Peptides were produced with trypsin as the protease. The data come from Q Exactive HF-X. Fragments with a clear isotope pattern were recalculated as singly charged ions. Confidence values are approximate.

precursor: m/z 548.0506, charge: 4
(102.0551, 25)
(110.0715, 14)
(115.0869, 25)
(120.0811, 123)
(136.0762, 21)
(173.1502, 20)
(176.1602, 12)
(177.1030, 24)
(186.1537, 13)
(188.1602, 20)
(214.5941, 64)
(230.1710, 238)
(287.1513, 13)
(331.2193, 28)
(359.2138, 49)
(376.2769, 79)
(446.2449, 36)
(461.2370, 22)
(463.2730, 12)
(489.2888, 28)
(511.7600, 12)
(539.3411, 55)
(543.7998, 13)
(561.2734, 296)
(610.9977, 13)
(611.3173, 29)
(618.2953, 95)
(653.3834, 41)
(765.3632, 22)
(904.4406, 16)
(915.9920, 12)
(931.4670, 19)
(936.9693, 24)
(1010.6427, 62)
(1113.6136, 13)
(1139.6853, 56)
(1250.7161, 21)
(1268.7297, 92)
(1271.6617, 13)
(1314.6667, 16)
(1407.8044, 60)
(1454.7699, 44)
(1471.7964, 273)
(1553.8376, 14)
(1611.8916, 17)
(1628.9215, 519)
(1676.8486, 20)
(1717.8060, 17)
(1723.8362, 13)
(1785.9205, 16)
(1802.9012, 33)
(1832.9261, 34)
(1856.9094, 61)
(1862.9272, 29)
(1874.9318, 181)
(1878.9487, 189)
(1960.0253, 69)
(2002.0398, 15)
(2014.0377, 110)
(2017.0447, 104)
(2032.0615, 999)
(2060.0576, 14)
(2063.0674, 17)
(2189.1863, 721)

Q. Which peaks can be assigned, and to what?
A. y1 (376.2769); y2 (539.3411); y3 (653.3834); y4 (1010.6427); y5 (1139.6853); y6 (1268.7297); y9 (1628.9215); y11^2+ (915.9920); y11^3+ (610.9977); b1 (359.2138); b2 (446.2449); b3 (561.2734); b4 (618.2953); b5 (765.3632); b6^2+ (461.2370); y6-H2O (1250.7161); y7-NH3 (1407.8044); y9-NH3 (1611.8916); b6-NH3 (904.4406); a1 (331.2193); precursor-NH3^4+ (543.7998); precursor (2189.1863); imm(E) (102.0551); imm(F) (120.0811); imm(Y) (136.0762); tag ion (230.1710)

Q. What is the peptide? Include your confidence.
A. (+229.16)-ESDGFREEK(+229.16)NYK(+229.16)
Confidence: secure, 99%

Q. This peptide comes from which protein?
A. Bcl-2-associated transcription factor 1 (BCLAF1, Q9NYF8), residues 449 to 460.

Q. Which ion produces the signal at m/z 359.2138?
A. It is b1 at m/z 359.2138: the first residue (E), charge 1+.

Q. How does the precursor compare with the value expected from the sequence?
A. Calc. m/z 548.0506, error 0.0 ppm.